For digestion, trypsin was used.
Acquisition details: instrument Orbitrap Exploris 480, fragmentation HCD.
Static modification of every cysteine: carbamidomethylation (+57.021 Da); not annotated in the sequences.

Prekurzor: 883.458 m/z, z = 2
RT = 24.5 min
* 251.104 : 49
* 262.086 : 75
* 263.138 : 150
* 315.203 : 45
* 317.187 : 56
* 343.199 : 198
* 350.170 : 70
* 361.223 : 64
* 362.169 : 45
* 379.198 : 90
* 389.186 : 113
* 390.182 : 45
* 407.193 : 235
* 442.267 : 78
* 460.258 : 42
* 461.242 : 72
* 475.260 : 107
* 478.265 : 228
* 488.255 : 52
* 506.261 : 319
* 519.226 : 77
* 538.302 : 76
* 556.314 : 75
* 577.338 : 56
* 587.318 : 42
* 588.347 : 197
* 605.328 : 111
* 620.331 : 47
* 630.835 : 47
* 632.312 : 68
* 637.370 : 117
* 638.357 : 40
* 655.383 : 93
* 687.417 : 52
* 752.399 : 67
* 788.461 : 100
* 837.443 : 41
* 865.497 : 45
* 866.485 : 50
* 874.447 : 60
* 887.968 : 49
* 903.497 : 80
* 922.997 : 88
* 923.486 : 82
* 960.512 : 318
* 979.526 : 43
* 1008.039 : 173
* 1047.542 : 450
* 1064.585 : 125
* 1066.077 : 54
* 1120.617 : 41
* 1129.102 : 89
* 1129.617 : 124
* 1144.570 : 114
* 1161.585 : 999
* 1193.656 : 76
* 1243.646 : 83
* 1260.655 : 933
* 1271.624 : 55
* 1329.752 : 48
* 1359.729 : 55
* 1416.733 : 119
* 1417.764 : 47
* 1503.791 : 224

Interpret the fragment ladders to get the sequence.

The 2+ precursor ion, m/z 883.458, has neutral mass 1764.901 Da.

We read the y series from the C-terminus, starting from water plus a proton (19.018):
y? 361.223: +342.205 = an unread stretch
y? 475.260: +114.037 = N
y? 588.347: +113.087 = L/I
y? 687.417: +99.070 = V
y? 788.461: +101.044 = T
y? 903.497: +115.036 = D
y? 960.512: +57.015 = G
y? 1047.542: +87.030 = S
y? 1161.585: +114.043 = N
y? 1260.655: +99.070 = V
y? 1359.729: +99.074 = V
y? 1416.733: +57.004 = G
Gap between the last y ion and the whole peptide (MH+): 349.18 = an unread stretch

b series, read from the N-terminus, beginning at a proton (1.007):
b2 263.138: +262.131 = a gap that could be V + Y
b3 350.170: +87.032 = S
b4 407.193: +57.023 = G
b5 506.261: +99.068 = V
b6 605.328: +99.067 = V

So far the sequence reads [262.131 Da]SGVVNSGDTVLN[342.205 Da], with masses in place of the unread parts. Leu and Ile weigh the same, so both are written L.

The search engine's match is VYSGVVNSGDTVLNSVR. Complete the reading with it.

262.131 = VY (calculated 262.132)
342.205 = SVR (calculated 342.202)
The peptide's calculated mass is 1764.901 Da.

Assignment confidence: very strong
Fragment assignments:
- internal YS, 251.104
- b2+, 263.138
- internal SGVV, 343.199
- b3+, 350.170
- y3+, 361.223
- a4+, 379.198
- b4-H2O+, 389.186
- b4+, 407.193
- y4+, 475.260
- a5+, 478.265
- b5-H2O+, 488.255
- b5+, 506.261
- a6+, 577.338
- b6-H2O+, 587.318
- y5+, 588.347
- b6+, 605.328
- y12++, 630.835
- y6+, 687.417
- y15++, 752.399
- y7+, 788.461
- prec-H2O++, 874.447
- y8+, 903.497
- y9+, 960.512
- y10+, 1047.542
- y11-NH3+, 1144.570
- y11+, 1161.585
- y12-NH3+, 1243.646
- y12+, 1260.655
- y13+, 1359.729
- y14+, 1416.733
- y15+, 1503.791